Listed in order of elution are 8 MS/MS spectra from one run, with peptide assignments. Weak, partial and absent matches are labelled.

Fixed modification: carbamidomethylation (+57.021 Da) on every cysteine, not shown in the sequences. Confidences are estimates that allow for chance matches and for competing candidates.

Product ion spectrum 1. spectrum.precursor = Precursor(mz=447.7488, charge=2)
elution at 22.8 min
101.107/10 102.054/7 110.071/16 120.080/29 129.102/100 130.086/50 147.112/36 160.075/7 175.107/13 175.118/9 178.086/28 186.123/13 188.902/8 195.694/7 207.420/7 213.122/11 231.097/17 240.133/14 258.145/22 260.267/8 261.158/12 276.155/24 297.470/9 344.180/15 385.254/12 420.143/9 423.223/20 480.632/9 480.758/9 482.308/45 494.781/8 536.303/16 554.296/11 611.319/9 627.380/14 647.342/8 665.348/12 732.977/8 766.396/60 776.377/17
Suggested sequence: KTELFEK
Assignment confidence: confident, 99%
Mods: none; Matched intensity: 61%; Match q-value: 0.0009; Order not shown by the fragments: none
Annotation: y1 +K 147.112; y2 +E 276.155; y3 +F 423.223; y4 +L 536.303; y5 +E 665.348; y6 +T 766.396; y1-H2O 129.102; y1-NH3 130.086; y2-H2O 258.145; y5-H2O 647.342; b2-NH3 213.122; a1 101.107; TE internal 231.097; LF internal 261.158; TEL internal 344.180; immonium E 102.054; immonium F 120.080

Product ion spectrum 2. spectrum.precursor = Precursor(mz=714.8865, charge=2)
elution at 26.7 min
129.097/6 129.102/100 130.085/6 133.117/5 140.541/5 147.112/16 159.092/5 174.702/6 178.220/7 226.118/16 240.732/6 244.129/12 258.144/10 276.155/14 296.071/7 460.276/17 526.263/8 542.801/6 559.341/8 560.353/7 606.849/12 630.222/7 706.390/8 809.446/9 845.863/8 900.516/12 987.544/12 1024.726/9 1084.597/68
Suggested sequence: TDKPSNNIVALEK
Assignment confidence: confident, 99%
Mods: none; Matched intensity: 73%; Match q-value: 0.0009; Order not shown by the fragments: T1-D2, N6-I8, A10-L11
Annotation: y1 +K 147.112; y2 +E 276.155; y4 +AL 460.276; y5 +V 559.341; y8 +NNI 900.516; y9 +S 987.544; y10 +P 1084.597; y10++ 542.801; y11++ +K 606.849; y1-H2O 129.102; y1-NH3 130.085; y2-H2O 258.144; DK internal 244.129; PSNNI internal 526.263

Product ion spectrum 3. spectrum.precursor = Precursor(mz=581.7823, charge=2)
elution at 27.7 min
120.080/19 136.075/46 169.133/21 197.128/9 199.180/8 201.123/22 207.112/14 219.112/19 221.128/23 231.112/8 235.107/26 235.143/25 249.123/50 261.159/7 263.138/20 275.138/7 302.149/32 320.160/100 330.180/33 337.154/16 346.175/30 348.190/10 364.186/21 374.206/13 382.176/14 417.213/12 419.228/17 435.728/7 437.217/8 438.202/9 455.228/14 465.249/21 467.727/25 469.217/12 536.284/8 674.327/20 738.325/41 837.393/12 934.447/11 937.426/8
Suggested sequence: IDPVGACVGM[+15.9949]K
Assignment confidence: probable, 90%
Mods: oxidation on M10; Matched intensity: 17%; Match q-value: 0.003; Order not shown by the fragments: I1-D2, G5-K11
Annotation: y7 738.325; y8 +V 837.393; y9 +P 934.447; y9++ 467.727; y7-CH4SO 674.327; y9-CH4SO++ 435.728; a2 201.123

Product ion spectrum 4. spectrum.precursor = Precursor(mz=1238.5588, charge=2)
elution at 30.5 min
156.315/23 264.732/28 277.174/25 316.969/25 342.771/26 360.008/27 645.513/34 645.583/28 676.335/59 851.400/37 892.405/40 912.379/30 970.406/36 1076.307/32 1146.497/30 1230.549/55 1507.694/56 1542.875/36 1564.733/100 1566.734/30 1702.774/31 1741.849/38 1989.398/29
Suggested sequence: AITDDQMHGPYNAAVTDNTTNAR
Assignment confidence: probable, 90%
Mods: none; Matched intensity: 48%; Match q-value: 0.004; Order not shown by the fragments: A1-I2, T3-M7, P10-V15, T16-D17, N18-R23
Annotation: y6 676.335; y8 +TD 892.405; y14 1507.694; y15 +G 1564.733; y16++ +H 851.400; y21++ 1146.497; b8 912.379; y12-NH3 1230.549

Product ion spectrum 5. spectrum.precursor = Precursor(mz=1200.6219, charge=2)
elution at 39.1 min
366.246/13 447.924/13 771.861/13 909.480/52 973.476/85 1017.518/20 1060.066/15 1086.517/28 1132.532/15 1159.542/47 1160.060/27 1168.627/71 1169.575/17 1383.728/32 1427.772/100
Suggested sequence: RAEAGM[+15.9949]IIDPVTLPTNSTIADAK
Assignment confidence: possible, 60%
Annotation: y10 1017.518; y14 1427.772; b9 973.476; b13 1383.728; b9-CH4SO 909.480; precursor-CH4SO++ 1168.627

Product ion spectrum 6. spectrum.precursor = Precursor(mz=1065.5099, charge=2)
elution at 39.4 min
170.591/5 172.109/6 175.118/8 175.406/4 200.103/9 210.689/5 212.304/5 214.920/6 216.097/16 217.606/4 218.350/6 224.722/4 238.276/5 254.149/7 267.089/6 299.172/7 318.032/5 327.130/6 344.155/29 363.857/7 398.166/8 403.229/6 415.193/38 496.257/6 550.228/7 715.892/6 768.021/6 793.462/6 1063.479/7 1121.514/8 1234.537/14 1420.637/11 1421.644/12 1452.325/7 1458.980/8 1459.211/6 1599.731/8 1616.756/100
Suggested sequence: SQQAVPVSVNGGDEIVEMDR
Assignment confidence: probable, 90%
Mods: none; Matched intensity: 69%; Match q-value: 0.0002; Order not shown by the fragments: S1-Q2, P6-V7, S8-V9, N10-G11, G12-V16, E17-D19
Annotation: y1 +R 175.118; y4 +EMD 550.228; y9 1063.479; y11 +NG 1234.537; y13 +SV 1420.637; y15 +PV 1616.756; b2 +SQ 216.097; b3 +Q 344.155; b4 +A 415.193; y15-NH3 1599.731; b3-NH3 327.130; b4-NH3 398.166; QA-CO internal 172.109; QA internal 200.103; QAV internal 299.172; y13 13C 1421.644

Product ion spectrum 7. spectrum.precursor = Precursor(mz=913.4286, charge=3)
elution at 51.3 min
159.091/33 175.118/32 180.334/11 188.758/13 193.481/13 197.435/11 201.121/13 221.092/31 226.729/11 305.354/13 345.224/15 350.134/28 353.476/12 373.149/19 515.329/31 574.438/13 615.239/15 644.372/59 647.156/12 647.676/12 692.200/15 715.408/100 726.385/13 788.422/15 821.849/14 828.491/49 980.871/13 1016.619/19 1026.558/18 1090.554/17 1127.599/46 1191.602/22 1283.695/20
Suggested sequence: YGEWLGCHM[+15.9949]IGAGVTDM[+15.9949]IAEAVVAR
Assignment confidence: probable, 90%
Mods: oxidation on M9 and oxidation on M17; Matched intensity: 70%; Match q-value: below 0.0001; Order not shown by the fragments: Y1-G2, W4-V14, D16-M17, A21-V22, V23-A24
Annotation: y1 +R 175.118; y3 +VA 345.224; y5 +AV 515.329; y6 +E 644.372; y7 +A 715.408; y8 +I 828.491; y10 +DM[+15.9949] 1090.554; y11 +T 1191.602; b2 +YG 221.092; b3 +E 350.134; y10-CH4SO 1026.558; y11-CH4SO 1127.599; y13-CH4SO 1283.695; VT internal 201.121; GEW internal 373.149; immonium W 159.091

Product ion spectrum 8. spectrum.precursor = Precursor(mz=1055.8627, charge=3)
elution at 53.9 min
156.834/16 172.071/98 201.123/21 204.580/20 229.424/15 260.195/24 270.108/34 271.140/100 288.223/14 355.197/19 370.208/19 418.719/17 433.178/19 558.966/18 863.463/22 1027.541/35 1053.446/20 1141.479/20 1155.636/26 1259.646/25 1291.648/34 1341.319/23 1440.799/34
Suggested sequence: GNVVTNPGDLM[+15.9949]YYGIDATIKYSFQELIK
Assignment confidence: probable, 90%
Mods: oxidation on M11; Matched intensity: 61%; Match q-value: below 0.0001; Order not shown by the fragments: G1-N2, T5-Y13, G14-D16, A17-I19, Y21-L26, I27-K28
Annotation: y2 +IK 260.195; y8 1027.541; y9 +K 1155.636; y12 +ATI 1440.799; y15++ +GID 863.463; b2 +GN 172.071; b3 +V 271.140; b4 +V 370.208; VT internal 201.123; PGD internal 270.108

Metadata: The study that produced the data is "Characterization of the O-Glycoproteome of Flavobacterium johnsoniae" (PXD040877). Species of origin: Flavobacterium johnsoniae UW101. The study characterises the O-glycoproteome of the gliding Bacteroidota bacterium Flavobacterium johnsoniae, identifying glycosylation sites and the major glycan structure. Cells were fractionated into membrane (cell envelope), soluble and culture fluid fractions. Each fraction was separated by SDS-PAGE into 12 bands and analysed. Experimental condition: strain: UW101; extract: SDS-PAGE gel bands, trypsin digest. The proteins had been digested by trypsin. What were the spectra measured on? Orbitrap Fusion Lumos.